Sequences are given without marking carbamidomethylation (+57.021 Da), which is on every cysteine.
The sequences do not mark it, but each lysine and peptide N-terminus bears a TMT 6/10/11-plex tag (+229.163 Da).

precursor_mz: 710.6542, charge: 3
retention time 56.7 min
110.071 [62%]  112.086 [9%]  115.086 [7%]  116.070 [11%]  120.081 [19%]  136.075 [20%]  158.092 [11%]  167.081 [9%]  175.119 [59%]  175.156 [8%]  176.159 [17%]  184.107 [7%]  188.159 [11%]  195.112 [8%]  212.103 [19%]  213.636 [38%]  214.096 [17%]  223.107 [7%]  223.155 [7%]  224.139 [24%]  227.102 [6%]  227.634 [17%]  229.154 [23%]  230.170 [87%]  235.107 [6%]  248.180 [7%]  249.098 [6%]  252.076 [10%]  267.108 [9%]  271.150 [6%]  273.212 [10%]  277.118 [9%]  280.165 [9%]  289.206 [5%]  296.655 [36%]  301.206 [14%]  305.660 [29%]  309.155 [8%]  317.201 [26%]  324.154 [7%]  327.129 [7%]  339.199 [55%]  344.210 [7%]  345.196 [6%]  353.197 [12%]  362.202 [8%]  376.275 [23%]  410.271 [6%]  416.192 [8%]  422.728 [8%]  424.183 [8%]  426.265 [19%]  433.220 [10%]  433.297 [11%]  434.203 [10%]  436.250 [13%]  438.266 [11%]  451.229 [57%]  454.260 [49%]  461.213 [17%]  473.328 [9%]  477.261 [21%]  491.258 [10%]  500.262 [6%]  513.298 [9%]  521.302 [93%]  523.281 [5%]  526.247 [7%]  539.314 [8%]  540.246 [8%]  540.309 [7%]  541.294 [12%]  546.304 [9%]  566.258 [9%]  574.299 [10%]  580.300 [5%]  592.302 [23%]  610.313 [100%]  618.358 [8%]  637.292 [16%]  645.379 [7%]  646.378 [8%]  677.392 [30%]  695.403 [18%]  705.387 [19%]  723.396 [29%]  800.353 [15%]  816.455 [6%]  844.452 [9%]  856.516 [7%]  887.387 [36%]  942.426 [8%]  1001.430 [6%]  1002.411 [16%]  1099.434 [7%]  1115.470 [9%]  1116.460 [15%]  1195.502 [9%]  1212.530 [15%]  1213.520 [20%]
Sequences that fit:
- SHSS(+79.97)LPPNNSYADFER [99%]
Modified residues: phosphorylation on S4
Monoisotopic mass: 2128.9418 Da
Error: -0.5 ppm
Observed mass: 2128.941 Da
Order taken from the database: S4-P6, F14-E15
Peak assignments: Imm-H = 110.07, Imm-R-NH3 = 112.09, Imm-F = 120.08, Imm-Y = 136.08, y1-NH3 = 158.09, y1 = 175.12, PN-CO internal = 184.11, PP internal = 195.11, PN internal = 212.10, b2++ = 227.63, tag ion = 230.17, YA internal = 235.11, b3++ = 271.15, FE internal = 277.12, a1 = 289.21, b4-H3PO4++ = 305.66, PPN internal = 309.16, b1 = 317.20, b5-H3PO4++ = 362.20, a2 = 426.27, y3-H2O = 433.22, y3-NH3 = 434.20, b2-H2O = 436.25, y3 = 451.23, b2 = 454.26, a3 = 513.30, b3-H2O = 523.28, b3 = 541.29, y4 = 566.26, b4-H3PO4 = 610.31, y5 = 637.29, b5-H3PO4 = 723.40, y6 = 800.35, y7 = 887.39, y8 = 1001.43, y9 = 1115.47, y10-NH3 = 1195.50, y10 = 1212.53

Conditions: Sample organism: Homo sapiens. The sample: strain: KKU-100; material: biliary tract cancer cells; extract: IMAC phosphopeptide enrichment. The protease here was trypsin. The experiment used Q Exactive as its mass spectrometer.